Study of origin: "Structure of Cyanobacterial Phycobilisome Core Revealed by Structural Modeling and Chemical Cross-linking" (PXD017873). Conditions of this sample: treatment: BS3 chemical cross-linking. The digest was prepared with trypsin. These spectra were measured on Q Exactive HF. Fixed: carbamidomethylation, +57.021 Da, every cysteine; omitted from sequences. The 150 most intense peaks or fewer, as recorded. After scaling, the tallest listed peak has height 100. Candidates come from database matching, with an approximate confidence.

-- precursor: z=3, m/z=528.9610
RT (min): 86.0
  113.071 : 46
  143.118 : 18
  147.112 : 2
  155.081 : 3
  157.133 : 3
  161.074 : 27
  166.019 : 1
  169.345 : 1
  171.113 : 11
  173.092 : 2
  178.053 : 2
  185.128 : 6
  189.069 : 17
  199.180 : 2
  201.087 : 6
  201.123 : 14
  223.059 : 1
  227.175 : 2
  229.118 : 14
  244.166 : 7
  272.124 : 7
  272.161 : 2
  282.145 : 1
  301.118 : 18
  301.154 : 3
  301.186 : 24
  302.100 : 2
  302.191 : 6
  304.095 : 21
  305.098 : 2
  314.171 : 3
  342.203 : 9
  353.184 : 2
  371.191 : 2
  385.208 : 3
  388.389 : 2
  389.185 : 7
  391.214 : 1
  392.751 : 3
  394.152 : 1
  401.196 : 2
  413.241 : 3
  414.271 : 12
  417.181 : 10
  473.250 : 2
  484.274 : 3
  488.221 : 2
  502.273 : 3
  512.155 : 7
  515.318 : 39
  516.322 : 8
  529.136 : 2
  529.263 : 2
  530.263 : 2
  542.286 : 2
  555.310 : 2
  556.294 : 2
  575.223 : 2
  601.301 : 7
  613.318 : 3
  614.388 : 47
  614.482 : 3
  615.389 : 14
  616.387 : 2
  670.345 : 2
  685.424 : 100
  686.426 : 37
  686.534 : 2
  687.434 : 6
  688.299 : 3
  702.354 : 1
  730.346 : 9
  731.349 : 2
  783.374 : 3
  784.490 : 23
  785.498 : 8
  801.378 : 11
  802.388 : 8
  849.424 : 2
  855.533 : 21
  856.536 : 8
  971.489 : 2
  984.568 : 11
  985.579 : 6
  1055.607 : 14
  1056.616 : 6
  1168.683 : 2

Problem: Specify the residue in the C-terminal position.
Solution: Lysine [K].

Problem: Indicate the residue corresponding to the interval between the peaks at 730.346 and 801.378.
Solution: Measured gap 71.032 versus residue mass 71.037: a match to alanine (A).

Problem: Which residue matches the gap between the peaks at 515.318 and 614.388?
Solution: A difference of 99.070 is observed; it matches valine (V), residue mass 99.068.

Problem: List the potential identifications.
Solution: GMDILAEAVAVTLGPK
ID confidence: confident

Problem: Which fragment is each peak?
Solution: 143.12: internal-AV-CO, 147.11: y_1, 155.08: internal-GP, 157.13: internal-LA-CO, 161.07: a_2, 171.11: internal-AV, 173.09: internal-AE-CO, 185.13: internal-LA, 189.07: b_2, 199.18: internal-IL-CO, 201.09: internal-AE, 201.12: internal-VT, 227.18: internal-IL, 229.12: internal-DI, 244.17: y_2, 272.12: internal-AEA, 272.16: internal-AVT, 301.19: y_3, 302.19: y_3 isotope, 304.10: b_3, 305.10: b_3 isotope, 314.17: internal-LAE, 342.20: internal-DIL, 371.19: internal-AEAV, 385.21: internal-LAEA, 389.19: a_4, 392.75: y_8++, 413.24: internal-DILA, 414.27: y_4, 417.18: b_4, 484.27: y_10-NH3++, 515.32: y_5, 516.32: y_5 isotope, 601.30: b_6, 614.39: y_6, 615.39: y_6 isotope, 616.39: y_6 2nd isotope, 685.42: y_7, 686.43: y_7 isotope, 687.43: y_7 2nd isotope, 730.35: b_7, 731.35: b_7 isotope, 783.37: b_8-H2O, 784.49: y_8, 785.50: y_8 isotope, 801.38: b_8, 802.39: b_8 isotope, 855.53: y_9, 856.54: y_9 isotope, 971.49: b_10, 984.57: y_10, 985.58: y_10 isotope, 1055.61: y_11, 1056.62: y_11 isotope, 1168.68: y_12

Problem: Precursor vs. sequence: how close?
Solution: Theoretical m/z = 528.9604, thus error = +1.2 ppm.

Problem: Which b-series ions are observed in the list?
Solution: b2, b3, b4, b6, b7, b8 and b10.

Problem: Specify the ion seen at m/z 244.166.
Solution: Assignment for m/z 244.166: y_2, i.e. the last 2 residues (PK), charge 1+.